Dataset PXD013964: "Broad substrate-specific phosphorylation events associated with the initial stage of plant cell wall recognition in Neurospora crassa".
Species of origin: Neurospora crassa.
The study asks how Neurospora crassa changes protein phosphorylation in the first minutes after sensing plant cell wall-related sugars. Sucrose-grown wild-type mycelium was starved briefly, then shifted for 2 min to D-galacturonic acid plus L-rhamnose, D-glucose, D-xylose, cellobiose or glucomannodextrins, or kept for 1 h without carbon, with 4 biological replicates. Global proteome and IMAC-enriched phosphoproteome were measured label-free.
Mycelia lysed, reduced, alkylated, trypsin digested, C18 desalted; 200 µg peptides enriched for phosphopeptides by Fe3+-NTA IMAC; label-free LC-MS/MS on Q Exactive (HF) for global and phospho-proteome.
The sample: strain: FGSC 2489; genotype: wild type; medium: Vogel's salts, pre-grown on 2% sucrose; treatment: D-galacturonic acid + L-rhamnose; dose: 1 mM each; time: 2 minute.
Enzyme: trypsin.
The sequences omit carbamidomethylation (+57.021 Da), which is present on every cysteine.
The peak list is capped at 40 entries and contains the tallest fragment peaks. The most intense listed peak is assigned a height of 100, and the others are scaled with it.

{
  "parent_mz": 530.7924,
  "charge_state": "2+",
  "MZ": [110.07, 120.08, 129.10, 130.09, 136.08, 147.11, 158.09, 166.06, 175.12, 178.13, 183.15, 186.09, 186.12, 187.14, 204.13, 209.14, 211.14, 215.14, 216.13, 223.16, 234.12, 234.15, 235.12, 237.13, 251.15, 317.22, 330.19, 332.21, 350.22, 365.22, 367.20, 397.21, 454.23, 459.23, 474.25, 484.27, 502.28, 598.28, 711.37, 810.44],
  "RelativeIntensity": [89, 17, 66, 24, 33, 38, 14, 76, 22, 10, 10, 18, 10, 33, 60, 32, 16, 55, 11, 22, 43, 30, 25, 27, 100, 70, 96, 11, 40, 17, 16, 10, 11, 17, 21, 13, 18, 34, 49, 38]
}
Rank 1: IHVLGSGYSK
How sure: 0.99
Mods: none; Chemical formula: C48H77N13O14; Protein: Sec14 cytosolic factor (NCU02263, Q7S5A2); Protein's organism: Neurospora crassa; Observed mass: 1059.570 Da
Peak annotations: 147.11 (y1), 234.15 (y2), 397.21 (y3), 454.23 (y4), 598.28 (y6), 711.37 (y7), 810.44 (y8), 474.25 (y9^2), 251.15 (b2), 350.22 (b3), 129.10 (y1-H2O), 130.09 (y1-NH3), 216.13 (y2-H2O), 332.21 (b3-H2O), 223.16 (a2), 209.14 (int. HV-CO), 237.13 (int. HV), 110.07 (imm H), 136.08 (imm Y)